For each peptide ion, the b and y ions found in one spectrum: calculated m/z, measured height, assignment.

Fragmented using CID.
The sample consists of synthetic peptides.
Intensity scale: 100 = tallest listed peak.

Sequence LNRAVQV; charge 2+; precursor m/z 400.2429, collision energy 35
118.086 <4> (y1)
228.134 <19> (b2)
246.145 <17> (y2)
277.674 <1> (b5^2)
286.679 <7> (y5^2)
341.703 <100> (b6^2)
343.701 <1> (y6^2)
345.213 <3> (y3)
384.235 <3> (b3)
416.250 <1> (y4)
455.272 <6> (b4)
554.341 <43> (b5)
572.352 <4> (y5)
682.399 <27> (b6)
686.394 <2> (y6)

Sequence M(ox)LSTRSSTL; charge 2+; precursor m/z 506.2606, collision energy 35
233.150 <66> (y2)
261.127 <51> (b2)
303.157 <2> (b5^2)
320.182 <3> (y3)
348.159 <12> (b3)
390.189 <3> (b7^2)
407.214 <5> (y4)
432.743 <3> (y8^2)
440.713 <57> (b8^2)
449.206 <22> (b4)
563.315 <12> (y5)
605.308 <8> (b5)
664.362 <34> (y6)
692.340 <9> (b6)
751.394 <100> (y7)
779.372 <26> (b7)
864.479 <5> (y8)
880.419 <11> (b8)

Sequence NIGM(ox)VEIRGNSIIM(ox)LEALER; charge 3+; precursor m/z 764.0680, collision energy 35
228.134 <2> (b2)
285.156 <1> (b3)
304.162 <2> (y2)
417.246 <4> (y3)
432.191 <2> (b4)
439.226 <1> (y7^2)
488.283 <7> (y4)
495.768 <6> (y8^2)
531.260 <3> (b5)
550.779 <1> (b10^2)
552.310 <3> (y9^2)
594.296 <9> (b11^2)
595.826 <3> (y10^2)
617.325 <9> (y5)
650.838 <8> (b12^2)
652.848 <3> (y11^2)
660.302 <4> (b6)
681.358 <7> (y12^2)
707.380 <13> (b13^2)
730.409 <13> (y6)
773.386 <1> (b7)
780.897 <4> (b14^2)
815.951 <7> (y14^2)
837.439 <9> (b15^2)
877.445 <12> (y7)
880.472 <13> (y15^2)
901.961 <8> (b16^2)
929.487 <9> (b8)
937.479 <7> (b17^2)
986.509 <4> (b9)
990.529 <16> (y8)
994.021 <9> (b18^2)
1003.524 <10> (y17^2)
1032.035 <100> (y18^2)
1058.542 <6> (b19^2)
1100.552 <2> (b10)
1103.613 <3> (y9)
1187.584 <2> (b11)
1190.645 <2> (y10)
1300.668 <3> (b12)

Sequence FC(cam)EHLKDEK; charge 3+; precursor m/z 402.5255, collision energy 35
147.113 <5> (y1)
276.155 <67> (y2)
287.608 <2> (b4^2)
308.106 <17> (b2)
385.214 <14> (y6^2)
391.182 <19> (y3)
408.197 <7> (b6^2)
437.149 <2> (b3)
449.735 <45> (y7^2)
465.711 <100> (b7^2)
519.277 <5> (y4)
530.232 <76> (b8^2)
574.208 <9> (b4)
632.361 <3> (y5)
687.292 <3> (b5)

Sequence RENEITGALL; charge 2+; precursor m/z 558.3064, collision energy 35
245.186 <11> (y2)
373.245 <3> (y4)
436.217 <27> (b8^2)
474.292 <7> (y5)
492.759 <100> (b9^2)
529.237 <1> (b4)
642.321 <9> (b5)
743.368 <6> (b6)
800.390 <1> (b7)
871.427 <38> (b8)
984.511 <6> (b9)

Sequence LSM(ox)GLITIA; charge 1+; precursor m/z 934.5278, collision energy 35
518.264 <14> (b5)
631.348 <34> (b6)
732.396 <26> (b7)
734.412 <3> (y7)
845.480 <100> (b8)

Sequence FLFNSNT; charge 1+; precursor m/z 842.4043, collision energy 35
261.160 <6> (b2)
321.140 <3> (y3)
408.228 <10> (b3)
435.183 <18> (y4)
522.271 <39> (b4)
582.252 <64> (y5)
609.303 <60> (b5)
695.336 <15> (y6)
723.346 <100> (b6)

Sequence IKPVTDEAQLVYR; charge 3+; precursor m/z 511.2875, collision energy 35
175.119 <4> (y1)
219.129 <2> (y3^2)
242.186 <15> (b2)
275.671 <8> (y4^2)
327.695 <5> (b6^2)
338.182 <45> (y2)
339.239 <15> (b3)
375.219 <10> (y6^2)
392.216 <6> (b7^2)
427.735 <29> (b8^2)
437.251 <100> (y3)
438.307 <18> (b4)
439.740 <5> (y7^2)
491.764 <71> (b9^2)
497.254 <4> (y8^2)
539.355 <13> (b5)
547.777 <36> (y9^2)
550.335 <87> (y4)
597.840 <29> (b11^2)
645.838 <95> (y11^2)
654.382 <7> (b6)
678.393 <36> (y5)
679.372 <15> (b12^2)
709.886 <32> (y12^2)
749.430 <7> (y6)
783.425 <10> (b7)
854.462 <35> (b8)
878.473 <1> (y7)
982.520 <10> (b9)
1095.604 <2> (b10)

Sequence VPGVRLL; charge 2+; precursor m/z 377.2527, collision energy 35
197.128 <5> (b2)
327.719 <100> (y6^2)
401.287 <1> (y3)
509.319 <1> (b5)
557.377 <19> (y5)
654.430 <7> (y6)

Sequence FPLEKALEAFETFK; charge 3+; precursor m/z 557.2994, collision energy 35
245.128 <8> (b2)
371.692 <2> (y6^2)
395.229 <8> (y3)
400.239 <4> (b7^2)
464.761 <4> (b8^2)
487.255 <2> (b4)
500.279 <6> (b9^2)
524.271 <8> (y4)
592.322 <8> (y10^2)
615.350 <4> (b5)
638.335 <2> (b11^2)
656.843 <13> (y11^2)
671.340 <15> (y5)
686.387 <4> (b6)
688.858 <2> (b12^2)
713.385 <100> (y12^2)
742.377 <21> (y6)
762.393 <69> (b13^2)
799.471 <4> (b7)
871.420 <10> (y7)
928.514 <2> (b8)
984.504 <2> (y8)
1055.541 <4> (y9)

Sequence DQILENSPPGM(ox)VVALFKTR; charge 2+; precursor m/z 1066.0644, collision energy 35
357.177 <7> (b3)
404.262 <7> (y3)
470.261 <7> (b4)
551.330 <14> (y4)
599.304 <7> (b5)
664.414 <11> (y5)
666.379 <29> (y12^2)
735.451 <25> (y6)
766.916 <11> (y14^2)
800.378 <18> (b7)
831.438 <7> (y15^2)
834.520 <11> (y7)
887.980 <18> (y16^2)
933.588 <11> (y8)
944.522 <7> (y17^2)
1008.551 <57> (y18^2)
1137.645 <4> (y10)
1198.541 <4> (b11)
1234.698 <14> (y11)
1297.609 <7> (b12)
1331.750 <100> (y12)
1418.782 <21> (y13)
1532.825 <14> (y14)
1661.868 <7> (y15)